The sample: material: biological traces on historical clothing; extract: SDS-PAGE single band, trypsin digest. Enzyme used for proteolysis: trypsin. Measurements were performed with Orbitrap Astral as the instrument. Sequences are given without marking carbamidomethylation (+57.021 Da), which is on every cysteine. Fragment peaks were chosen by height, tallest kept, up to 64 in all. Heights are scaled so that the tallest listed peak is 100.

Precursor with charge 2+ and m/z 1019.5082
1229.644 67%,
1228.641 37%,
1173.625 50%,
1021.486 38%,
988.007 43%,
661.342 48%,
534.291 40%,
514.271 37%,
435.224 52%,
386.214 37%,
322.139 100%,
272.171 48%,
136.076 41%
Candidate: TGYLVEM(+15.99)GPTAQIFQNPR
Probability: 0.90
Elemental formula: C90H140N24O28S
Calculated monoisotopic mass: 2036.9990 Da
Error: +1.4 ppm
Explained intensity: 69%
Bonds covered: 8 of 17
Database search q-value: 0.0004
Observed mass: 2037.002 Da
What each peak is: 136.076 imm(Y) | 272.171 y2+ | 322.139 b3+ | 386.214 y3+ | 435.224 b4+ | 514.271 y4+ | 534.291 b5+ | 661.342 y5+ | 1228.641 y11+